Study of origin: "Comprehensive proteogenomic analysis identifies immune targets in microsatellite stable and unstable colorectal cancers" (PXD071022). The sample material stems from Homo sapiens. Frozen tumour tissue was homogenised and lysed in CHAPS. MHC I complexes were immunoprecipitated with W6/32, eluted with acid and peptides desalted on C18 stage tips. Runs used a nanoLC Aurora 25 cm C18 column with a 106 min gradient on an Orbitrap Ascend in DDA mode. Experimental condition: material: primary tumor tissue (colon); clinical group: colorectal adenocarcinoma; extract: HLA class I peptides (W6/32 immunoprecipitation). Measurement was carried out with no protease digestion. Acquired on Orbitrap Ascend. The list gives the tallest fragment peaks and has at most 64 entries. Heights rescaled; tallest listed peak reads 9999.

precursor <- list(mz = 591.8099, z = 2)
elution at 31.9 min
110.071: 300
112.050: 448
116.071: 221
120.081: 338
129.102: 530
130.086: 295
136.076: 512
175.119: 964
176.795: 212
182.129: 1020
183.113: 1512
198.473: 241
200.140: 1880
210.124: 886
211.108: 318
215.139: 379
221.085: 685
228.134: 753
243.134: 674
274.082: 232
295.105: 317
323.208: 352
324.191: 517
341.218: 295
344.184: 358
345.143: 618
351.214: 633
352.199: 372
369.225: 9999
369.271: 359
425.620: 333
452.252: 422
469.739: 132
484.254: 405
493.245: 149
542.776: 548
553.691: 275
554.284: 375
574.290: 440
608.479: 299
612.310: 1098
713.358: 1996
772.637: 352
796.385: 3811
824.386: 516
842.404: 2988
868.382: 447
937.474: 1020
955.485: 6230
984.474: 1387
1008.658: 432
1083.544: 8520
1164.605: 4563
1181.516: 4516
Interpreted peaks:
369.225 y(3)
955.485 y(8)
796.385 b(7)-H2O
842.404 y(7)
713.358 y(6)
200.140 a(2)
612.310 y(5)
937.474 y(8)-H2O
175.119 y(1)
210.124 b(2)-H2O
228.134 b(2)
243.134 int(IE)
351.214 y(3)-H2O
345.143 int(TQD)
324.191 b(3)-NH3
824.386 y(7)-H2O
452.252 b(4)-H2O
484.254 y(4)
215.139 int(IE-CO)
554.284 b(5)-NH3
352.199 y(3)-NH3
344.184 int(IET)
323.208 b(3)-H2O
211.108 b(2)-NH3
341.218 b(3)
Proposed sequence: QVIETQDPPR
Reliability: firm
Runners-up: none
Mods: none
Chemical formula: C50H83N15O18
Precursor mass error: +1.0 ppm
Explained intensity: 56%
From protein: Indian hedgehog protein (IHH, Q14623)
Position in protein: 258-267
Species: Homo sapiens